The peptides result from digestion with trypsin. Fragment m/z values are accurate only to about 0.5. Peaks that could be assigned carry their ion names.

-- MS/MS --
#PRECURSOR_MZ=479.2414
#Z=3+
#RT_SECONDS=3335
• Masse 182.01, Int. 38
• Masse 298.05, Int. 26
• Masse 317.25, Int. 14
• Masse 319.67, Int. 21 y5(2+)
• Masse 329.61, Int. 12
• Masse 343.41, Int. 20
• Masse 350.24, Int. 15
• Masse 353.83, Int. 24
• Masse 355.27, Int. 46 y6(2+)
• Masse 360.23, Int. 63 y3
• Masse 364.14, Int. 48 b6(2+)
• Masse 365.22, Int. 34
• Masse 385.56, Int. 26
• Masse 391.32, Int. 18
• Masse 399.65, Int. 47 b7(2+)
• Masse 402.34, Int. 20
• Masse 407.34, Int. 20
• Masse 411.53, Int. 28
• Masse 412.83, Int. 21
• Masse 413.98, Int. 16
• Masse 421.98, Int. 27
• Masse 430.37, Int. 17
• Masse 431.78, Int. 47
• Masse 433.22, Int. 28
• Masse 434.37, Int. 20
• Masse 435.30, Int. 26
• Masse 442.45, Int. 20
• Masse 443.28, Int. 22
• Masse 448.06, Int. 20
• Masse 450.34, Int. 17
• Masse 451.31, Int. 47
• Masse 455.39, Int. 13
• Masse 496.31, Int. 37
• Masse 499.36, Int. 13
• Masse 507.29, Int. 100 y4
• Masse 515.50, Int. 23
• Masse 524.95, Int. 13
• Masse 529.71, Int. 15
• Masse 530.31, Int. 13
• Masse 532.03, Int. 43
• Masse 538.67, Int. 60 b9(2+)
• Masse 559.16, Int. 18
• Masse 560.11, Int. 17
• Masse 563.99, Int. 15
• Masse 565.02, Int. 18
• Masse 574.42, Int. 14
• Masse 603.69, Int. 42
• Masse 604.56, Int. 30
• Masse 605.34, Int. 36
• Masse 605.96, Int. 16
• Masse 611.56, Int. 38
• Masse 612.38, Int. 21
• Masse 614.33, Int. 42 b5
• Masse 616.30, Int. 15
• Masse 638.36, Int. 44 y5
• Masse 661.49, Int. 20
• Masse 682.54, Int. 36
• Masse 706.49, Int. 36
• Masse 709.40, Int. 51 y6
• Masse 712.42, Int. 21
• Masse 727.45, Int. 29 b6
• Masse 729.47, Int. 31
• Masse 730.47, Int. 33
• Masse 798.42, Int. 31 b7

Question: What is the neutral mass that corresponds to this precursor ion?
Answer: Computed: 1434.702 Da. Method: (m/z − 1.00728) × 3.

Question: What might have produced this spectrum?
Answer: {"DRDQVLAMFANR": "99%"}

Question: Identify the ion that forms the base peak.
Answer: What appears at m/z 507.29 is y4, namely the last 4 residues (FANR), charge 1+.

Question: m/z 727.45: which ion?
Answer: m/z: 727.45 | Ion: b6 | Description: the first 6 residues (DRDQVL), charge 1+

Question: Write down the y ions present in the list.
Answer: y3, y4, y5 and y6.

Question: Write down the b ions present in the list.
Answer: b5, b6, b7 and b9.